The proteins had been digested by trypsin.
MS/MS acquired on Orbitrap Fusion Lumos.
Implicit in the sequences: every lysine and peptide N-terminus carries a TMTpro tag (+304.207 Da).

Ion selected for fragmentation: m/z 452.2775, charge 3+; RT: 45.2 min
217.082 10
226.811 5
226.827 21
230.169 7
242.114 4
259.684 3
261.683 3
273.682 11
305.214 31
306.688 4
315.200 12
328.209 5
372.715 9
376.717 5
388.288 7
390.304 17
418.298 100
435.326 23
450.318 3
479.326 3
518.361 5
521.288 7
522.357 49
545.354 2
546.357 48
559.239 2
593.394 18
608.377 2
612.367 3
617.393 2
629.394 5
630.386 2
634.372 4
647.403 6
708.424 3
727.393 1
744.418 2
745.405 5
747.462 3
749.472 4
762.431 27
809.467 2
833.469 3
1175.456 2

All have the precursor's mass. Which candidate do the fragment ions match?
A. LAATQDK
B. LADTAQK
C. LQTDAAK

C = LQTDAAK.

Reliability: confident, 99%
Identified fragments: y2 = 522.357 | y2^2 = 261.683 | y3 = 593.394 | y4 = 708.424 | y5 = 809.467 | b1 = 418.298 | b2 = 546.357 | b3 = 647.403 | b4 = 762.431 | b5 = 833.469 | b3-H2O = 629.394 | b4-H2O = 744.418 | b4-NH3 = 745.405 | a1 = 390.304 | a2 = 518.361 | internal TD = 217.082 | whole tag = 305.214